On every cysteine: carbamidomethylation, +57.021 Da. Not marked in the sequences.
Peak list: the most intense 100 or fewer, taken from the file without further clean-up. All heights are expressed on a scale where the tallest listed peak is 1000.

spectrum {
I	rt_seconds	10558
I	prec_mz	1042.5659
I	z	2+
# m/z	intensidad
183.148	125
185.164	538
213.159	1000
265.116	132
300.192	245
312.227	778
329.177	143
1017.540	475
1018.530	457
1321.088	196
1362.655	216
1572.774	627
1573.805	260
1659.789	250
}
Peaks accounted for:
  213.16 b_2
  312.23 b_3
  1572.77 y_15
  185.16 a_2
  1017.54 y_10
  1659.79 y_16
  300.19 int VIS
  1362.66 y_13
  329.18 y_3-17
Match: LVVISPIEDTPAFDAGIQAK
Est. probability: 90%
Mods: none | Monoisotopic mass: 2083.1201 Da | Intensity explained: 78% | Cleavages seen: 6 of 19 | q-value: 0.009 | Order taken from the database: L1-V2, P6-I7, E8-T10, P11-K20

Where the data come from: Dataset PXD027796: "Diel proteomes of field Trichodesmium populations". Hand-picked colonies rinsed in filtered seawater, collected on 0.2 µm filters and flash frozen; SDS protein extraction, tube-gel trypsin digestion; 4 h C18 nanoLC gradient on a Q Exactive HF, MS1 m/z 380-1280, data-dependent acquisition. Recorded for this sample: organism: Trichodesmium; material: colonies of mixed morphology; setting: open ocean surface, subtropical Atlantic; extract: SDS protein extract, tryptic digest. Protein cleavage by trypsin. The instrument used was Q Exactive HF.